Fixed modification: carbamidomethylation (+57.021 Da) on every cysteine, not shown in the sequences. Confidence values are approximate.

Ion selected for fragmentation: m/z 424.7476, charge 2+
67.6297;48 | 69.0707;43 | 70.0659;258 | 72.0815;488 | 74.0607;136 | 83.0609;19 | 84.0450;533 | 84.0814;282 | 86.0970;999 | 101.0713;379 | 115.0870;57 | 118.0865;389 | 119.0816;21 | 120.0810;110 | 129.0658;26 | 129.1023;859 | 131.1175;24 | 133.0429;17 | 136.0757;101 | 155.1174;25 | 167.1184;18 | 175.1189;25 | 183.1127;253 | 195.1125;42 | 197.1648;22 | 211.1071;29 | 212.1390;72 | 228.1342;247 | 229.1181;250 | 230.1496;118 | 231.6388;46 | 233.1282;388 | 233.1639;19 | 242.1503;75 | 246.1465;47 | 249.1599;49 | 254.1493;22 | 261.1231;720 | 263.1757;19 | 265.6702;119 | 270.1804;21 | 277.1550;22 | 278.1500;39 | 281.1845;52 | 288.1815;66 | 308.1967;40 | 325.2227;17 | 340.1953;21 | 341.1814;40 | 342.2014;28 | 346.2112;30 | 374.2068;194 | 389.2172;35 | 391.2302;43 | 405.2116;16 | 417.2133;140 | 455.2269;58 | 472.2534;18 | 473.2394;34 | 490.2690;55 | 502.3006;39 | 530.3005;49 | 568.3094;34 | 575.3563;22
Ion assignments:
| m/z | ion |
|---|---|
| 70.0659 | immonium P |
| 72.0815 | immonium V |
| 74.0607 | a1 |
| 84.0450 | immonium Q-NH3 |
| 84.0814 | immonium K-NH3 |
| 86.0970 | immonium L/I |
| 101.0713 | immonium Q |
| 118.0865 | y1 |
| 136.0757 | immonium Y |
| 212.1390 | b2-H2O |
| 228.1342 | y2-H2O |
| 229.1181 | y2-NH3 |
| 230.1496 | b2 |
| 246.1465 | y2 |
| 342.2014 | y3-NH3 |
| 374.2068 | int PYI |
| 389.2172 | int KPY |
| 405.2116 | int YIQ |
| 472.2534 | b4-H2O |
| 473.2394 | b4-NH3 |
| 490.2690 | b4 |
| 502.3006 | int KPYI |
Best candidate: TKPYIQV [0.45]

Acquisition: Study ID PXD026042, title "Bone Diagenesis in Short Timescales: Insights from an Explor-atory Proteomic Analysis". The sample was obtained from Rattus rattus. Exploratory bottom-up proteomics of rat limb bones to see how post-mortem conditions affect bone protein decay over short forensic timescales. Whole carcasses and excised fleshed limbs were exposed on a plastic surface, and defleshed bones were buried in soil. Samples were retrieved at intervals over 28 weeks, with 0-week controls. Protease: trypsin. Instrument for these spectra: Q Exactive HF.